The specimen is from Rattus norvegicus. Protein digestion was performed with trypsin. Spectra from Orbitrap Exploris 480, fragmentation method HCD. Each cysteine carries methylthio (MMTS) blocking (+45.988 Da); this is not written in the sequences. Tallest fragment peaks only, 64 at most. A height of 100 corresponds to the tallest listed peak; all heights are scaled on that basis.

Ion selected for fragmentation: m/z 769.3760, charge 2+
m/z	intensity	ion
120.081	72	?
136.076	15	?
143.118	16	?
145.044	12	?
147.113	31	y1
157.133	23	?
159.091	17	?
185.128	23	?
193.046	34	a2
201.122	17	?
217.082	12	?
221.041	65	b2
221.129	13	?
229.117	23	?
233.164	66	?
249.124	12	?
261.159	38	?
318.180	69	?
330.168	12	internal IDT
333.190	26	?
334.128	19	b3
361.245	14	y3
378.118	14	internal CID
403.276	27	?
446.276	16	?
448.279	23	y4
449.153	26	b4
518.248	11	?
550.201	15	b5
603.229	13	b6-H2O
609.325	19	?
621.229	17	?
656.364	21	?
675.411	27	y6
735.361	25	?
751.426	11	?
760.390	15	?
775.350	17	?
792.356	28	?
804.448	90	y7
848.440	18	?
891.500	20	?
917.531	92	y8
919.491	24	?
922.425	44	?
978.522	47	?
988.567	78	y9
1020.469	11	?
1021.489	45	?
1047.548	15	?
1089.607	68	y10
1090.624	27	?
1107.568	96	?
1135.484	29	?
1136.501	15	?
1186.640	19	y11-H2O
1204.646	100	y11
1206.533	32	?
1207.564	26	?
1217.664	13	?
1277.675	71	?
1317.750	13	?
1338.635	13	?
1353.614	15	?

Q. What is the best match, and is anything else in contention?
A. ACIDTALENLSTLK
Chance of being right: 90%

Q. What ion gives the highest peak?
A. m/z 1204.646 is due to y11, that is, the last 11 residues (DTALENLSTLK), charge 1+.